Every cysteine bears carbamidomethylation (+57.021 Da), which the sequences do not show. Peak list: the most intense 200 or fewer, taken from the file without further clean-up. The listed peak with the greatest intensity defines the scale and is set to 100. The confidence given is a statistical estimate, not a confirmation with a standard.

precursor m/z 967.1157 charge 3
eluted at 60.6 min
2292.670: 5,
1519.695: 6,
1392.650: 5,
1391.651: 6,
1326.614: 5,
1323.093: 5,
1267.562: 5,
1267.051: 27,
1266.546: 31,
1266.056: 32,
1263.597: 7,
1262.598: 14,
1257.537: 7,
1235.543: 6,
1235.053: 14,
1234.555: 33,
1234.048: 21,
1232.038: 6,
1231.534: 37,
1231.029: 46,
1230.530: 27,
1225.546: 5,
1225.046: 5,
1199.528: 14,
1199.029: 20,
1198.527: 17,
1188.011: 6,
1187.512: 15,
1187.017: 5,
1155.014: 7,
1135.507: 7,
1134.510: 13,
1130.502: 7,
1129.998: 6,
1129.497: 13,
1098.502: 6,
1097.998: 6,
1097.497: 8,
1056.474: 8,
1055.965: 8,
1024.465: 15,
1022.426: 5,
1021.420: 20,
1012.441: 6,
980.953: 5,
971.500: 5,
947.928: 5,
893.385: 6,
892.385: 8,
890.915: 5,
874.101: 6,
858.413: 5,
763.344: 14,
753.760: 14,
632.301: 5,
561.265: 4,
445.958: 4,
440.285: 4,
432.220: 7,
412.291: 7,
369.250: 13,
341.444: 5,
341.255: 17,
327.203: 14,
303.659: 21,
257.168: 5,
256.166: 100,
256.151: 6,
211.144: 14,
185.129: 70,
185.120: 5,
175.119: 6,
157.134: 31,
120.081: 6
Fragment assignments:
  175.119 y1
  432.220 y3
  561.265 y4
  632.301 y5
  763.344 y6
  892.385 y7
  1021.420 y8
  1134.510 y9
  1262.598 y10
  1391.651 y11
  1519.695 y12
  947.928 y15 2+
  1012.441 y16 2+
  1055.965 y17 2+
  1129.497 y18 2+
  1187.017 y19 2+
  1230.530 y20 2+
  1266.056 y21 2+
  185.129 b2
  256.166 b3
  369.250 b4
  440.285 b5
  1097.497 y18-CH4SO 2+
  1155.014 y19-CH4SO 2+
  1198.527 y20-CH4SO 2+
  1234.048 y21-CH4SO 2+
  1257.537 y21-NH3 2+
  157.134 a2
  341.255 a4
  412.291 a5
  327.203 AALA internal
  120.081 imm(F)
  257.168 b3 isotope
  893.385 y7 isotope
  1022.426 y8 isotope
  1056.474 y17 2+ isotope
  1097.998 y18-CH4SO 2+ isotope
  1098.502 y18-CH4SO 2+ 2nd isotope
  1129.998 y18 2+ isotope
  1130.502 y18 2+ 2nd isotope
  1135.507 y9 isotope
  1199.029 y20-CH4SO 2+ isotope
  1199.528 y20-CH4SO 2+ 2nd isotope
  1231.029 y20 2+ isotope
  1231.534 y20 2+ 2nd isotope
  1232.038 y20 2+ 3rd isotope
  1234.555 y21-CH4SO 2+ isotope
  1235.053 y21-CH4SO 2+ 2nd isotope
  1263.597 y10 isotope
  1392.650 y11 isotope
Best candidate: LAALASDFSEDM[Oxidation]LQEKIEEMAEQER
Chance of being right: 0.99
Alternative assignments: nothing close
Modified residues: oxidation on M12
Molecular formula: C121H195N31O47S2
Calculated monoisotopic mass: 2898.3263 Da
Precursor mass error: -0.4 ppm
Share of listed intensity explained: 77%
Cleavages seen: 20 of 24
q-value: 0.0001
Source protein: Nuclear pore complex protein Nup133 (NUP133, Q8WUM0)
Residues: 976-1000
Species: Homo sapiens
Measured neutral mass: 2898.325 Da
Order not fixed by the main ion series: L1-A2, D11-L13, Q23-E24

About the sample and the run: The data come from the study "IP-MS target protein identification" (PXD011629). Monoclonal antibodies were used to immunoprecipitate their target proteins from cell culture extracts, maize or zebrafish tissue lysates. The specific bands, identified by comparison with a negative antibody control on SDS-PAGE and Western blot, were excised and analysed by LC-MS/MS to identify the antigen. Antibody cross-linked to CNBr-activated Sepharose 4B, pull-down from membrane or nuclear extracts; target band excised from Coomassie-stained SDS-PAGE, in-gel digested; LC-MS/MS on Q Exactive or LTQ Orbitrap Velos. Experimental condition: material: SDS-PAGE gel band of immunoprecipitate; treatment: immunoprecipitation with monoclonal antibody; extract: antibody pull-down, in-gel digest. Proteolytic enzyme: trypsin. Fragmentation method: HCD.